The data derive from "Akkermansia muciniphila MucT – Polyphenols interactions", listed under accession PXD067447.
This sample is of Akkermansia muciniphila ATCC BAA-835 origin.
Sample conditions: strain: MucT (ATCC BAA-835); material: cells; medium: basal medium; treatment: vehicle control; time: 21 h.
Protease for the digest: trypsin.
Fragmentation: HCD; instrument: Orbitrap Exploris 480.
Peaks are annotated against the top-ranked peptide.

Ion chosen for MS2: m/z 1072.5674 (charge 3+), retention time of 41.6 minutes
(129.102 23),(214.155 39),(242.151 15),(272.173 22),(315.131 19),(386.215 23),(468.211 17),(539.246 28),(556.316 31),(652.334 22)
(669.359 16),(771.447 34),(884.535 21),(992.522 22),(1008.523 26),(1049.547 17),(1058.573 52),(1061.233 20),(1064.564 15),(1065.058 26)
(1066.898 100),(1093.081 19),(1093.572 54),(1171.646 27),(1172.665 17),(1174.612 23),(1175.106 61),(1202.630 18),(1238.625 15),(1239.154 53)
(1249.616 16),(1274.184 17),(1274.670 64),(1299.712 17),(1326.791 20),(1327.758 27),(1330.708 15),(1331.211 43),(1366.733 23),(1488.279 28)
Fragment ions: 272.173 (y2 +PR); 386.215 (y3 +N); 556.316 (y5 +GI); 771.447 (y7 +SK); 884.535 (y8 +L); 1058.573 (y9 +C(pam)); 1171.646 (y10 +L); 1299.712 (y11 +Q); 1064.564 (y19²⁺); 1093.081 (y20²⁺ +G); 1174.612 (y21²⁺ +Y); 1238.625 (y22²⁺ +K); 1274.184 (y23²⁺ +A); 242.151 (b2 +QI); 669.359 (b6); 1330.708 (b24²⁺); 468.211 (b4-NH3); 539.246 (b5-NH3); 652.334 (b6-NH3); 214.155 (a2); 1066.898 (precursor-NH3³⁺); 315.131 (NEA internal); 1065.058 (y19²⁺ isotope); 1175.106 (y21²⁺ isotope); 1331.211 (b24²⁺ isotope)
Best match: QINEALAKYGIGSIEEAEQLC(pam)LSKGINPR - 0.90
Elemental formula: C139H231N39O46S; Precursor mass error: +4.6 ppm; Share of listed intensity explained: 63%; Bonds covered: 14 of 28; From protein: GGGtGRT protein (Amuc_1903, B2UNK1); Precursor neutral mass: 3214.680 Da